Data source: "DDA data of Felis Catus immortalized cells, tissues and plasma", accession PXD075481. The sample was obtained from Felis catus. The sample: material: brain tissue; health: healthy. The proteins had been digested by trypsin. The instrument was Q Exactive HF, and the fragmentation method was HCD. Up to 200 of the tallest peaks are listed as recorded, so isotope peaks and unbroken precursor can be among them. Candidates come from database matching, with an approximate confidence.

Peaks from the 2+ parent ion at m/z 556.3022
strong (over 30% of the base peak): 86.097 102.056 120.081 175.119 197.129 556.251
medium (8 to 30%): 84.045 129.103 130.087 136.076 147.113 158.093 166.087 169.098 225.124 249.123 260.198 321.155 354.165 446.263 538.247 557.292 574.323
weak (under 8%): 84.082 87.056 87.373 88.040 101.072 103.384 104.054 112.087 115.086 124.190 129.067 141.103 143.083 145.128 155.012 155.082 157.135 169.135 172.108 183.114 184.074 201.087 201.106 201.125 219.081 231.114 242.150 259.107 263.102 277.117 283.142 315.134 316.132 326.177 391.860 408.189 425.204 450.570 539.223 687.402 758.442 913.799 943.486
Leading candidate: [-17.0265]-QIEALQGEIK (0.99)
Elemental formula: C49H82N12O17 | Monoisotopic mass: 1110.5921 Da | Precursor error: -2.0 ppm | Explained intensity: 40% | Cleavages seen: 7 of 9 | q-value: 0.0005 | Protein match: Early endosome antigen 1 (EEA1, A0ABI7XHW7) | Residues: 981-990
Matched peaks: y1 at 147.113; y2 at 260.198; y4 at 446.263; y5 at 574.323; y6 at 687.402; y7 at 758.442; b2 at 225.124; b3 at 354.165; b4 at 425.204; y1-18 at 129.103; y1-17 at 130.087; a1 at 84.045; a2 at 197.129; imm K-17 at 84.082; imm L/I at 86.097; imm Q at 101.072; imm E at 102.056